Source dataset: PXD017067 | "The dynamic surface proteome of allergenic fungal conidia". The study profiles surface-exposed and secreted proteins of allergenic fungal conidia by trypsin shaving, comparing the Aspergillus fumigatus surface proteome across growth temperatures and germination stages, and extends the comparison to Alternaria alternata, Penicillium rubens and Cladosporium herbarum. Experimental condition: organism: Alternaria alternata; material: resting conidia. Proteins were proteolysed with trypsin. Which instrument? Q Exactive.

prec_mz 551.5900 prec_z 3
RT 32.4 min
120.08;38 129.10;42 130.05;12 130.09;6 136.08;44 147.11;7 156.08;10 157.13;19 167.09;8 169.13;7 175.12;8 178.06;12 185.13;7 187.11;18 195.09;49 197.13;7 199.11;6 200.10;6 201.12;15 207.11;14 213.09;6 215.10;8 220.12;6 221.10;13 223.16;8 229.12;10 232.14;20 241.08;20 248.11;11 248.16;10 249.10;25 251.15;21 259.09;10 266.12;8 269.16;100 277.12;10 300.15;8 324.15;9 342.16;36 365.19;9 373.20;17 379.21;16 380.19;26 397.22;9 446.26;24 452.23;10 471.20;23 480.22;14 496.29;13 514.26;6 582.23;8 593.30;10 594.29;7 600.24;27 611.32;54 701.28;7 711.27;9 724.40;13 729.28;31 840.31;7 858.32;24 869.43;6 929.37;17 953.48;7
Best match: GHFEEEEAIDVQHL, probability 99%
Molecular formula: C72H105N19O26; Calculated monoisotopic mass: 1651.7478 Da; Precursor mass error: +0.2 ppm; Backbone bonds with an ion: 11 of 13; Precursor neutral mass: 1651.748 Da; Termini: one end was not made by the enzyme; Order not shown by the fragments: G1-H2, H13-L14
Ion assignments:
269.16  y2+
397.22  y3+
496.29  y4+
611.32  y5+
724.40  y6+
195.09  b2+
342.16  b3+
471.20  b4+
600.24  b5+
729.28  b6+
858.32  b7+
929.37  b8+
251.15  y2-H2O+
379.21  y3-H2O+
380.19  y3-NH3+
593.30  y5-H2O+
594.29  y5-NH3+
324.15  b3-H2O+
582.23  b5-H2O+
711.27  b6-H2O+
167.09  a2+
157.13  internal AI-CO
185.13  internal AI
187.11  internal DV-CO
201.12  internal ID-CO
215.10  internal DV
229.12  internal ID
241.08  internal EE-H2O
259.09  internal EE
266.12  internal QH
277.12  internal FE
300.15  internal AID
365.19  internal VQH
480.22  internal DVQH
120.08  F immonium